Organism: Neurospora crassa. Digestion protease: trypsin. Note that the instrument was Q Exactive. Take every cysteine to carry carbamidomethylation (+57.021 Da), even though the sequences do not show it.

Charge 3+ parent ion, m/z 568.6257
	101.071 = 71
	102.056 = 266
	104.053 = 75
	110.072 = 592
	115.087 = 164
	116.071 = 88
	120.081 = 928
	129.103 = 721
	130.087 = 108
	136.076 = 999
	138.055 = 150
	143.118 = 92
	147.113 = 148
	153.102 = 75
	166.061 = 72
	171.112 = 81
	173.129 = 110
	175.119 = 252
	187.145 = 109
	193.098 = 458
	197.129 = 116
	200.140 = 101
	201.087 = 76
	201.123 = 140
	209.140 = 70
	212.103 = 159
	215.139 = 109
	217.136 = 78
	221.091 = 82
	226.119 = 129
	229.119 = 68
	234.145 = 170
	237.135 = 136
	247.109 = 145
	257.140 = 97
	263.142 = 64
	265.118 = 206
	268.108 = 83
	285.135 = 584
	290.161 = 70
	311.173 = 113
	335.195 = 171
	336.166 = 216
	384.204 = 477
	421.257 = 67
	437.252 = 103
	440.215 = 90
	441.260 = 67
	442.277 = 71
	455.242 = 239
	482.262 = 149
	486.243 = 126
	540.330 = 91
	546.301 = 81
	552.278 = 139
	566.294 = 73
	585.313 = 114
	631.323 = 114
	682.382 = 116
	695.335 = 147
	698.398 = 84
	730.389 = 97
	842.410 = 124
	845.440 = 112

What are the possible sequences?
GYAKPNVEYSIFTSK (confident, 99%)

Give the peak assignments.
ion	m/z
immonium E	102.056
immonium F	120.081
y1-H2O	129.103
y1-NH3	130.087
immonium Y	136.076
y1	147.113
a2	193.098
b2	221.091
y2	234.145
int PNV	311.173
y3	335.195
int PNVE	440.215
y4	482.262
b6	631.323
y6	682.382
b7	730.389
b8-NH3	842.410
y7	845.440

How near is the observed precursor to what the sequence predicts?
theoretical_mz=568.6262; error=-0.8 ppm.

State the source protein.
Small ribosomal subunit protein uS3m (var1, P23351), residues 479 to 493.

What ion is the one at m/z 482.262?
The ion y4 gives the peak at m/z 482.262; it corresponds to the last 4 residues (FTSK), charge 1+.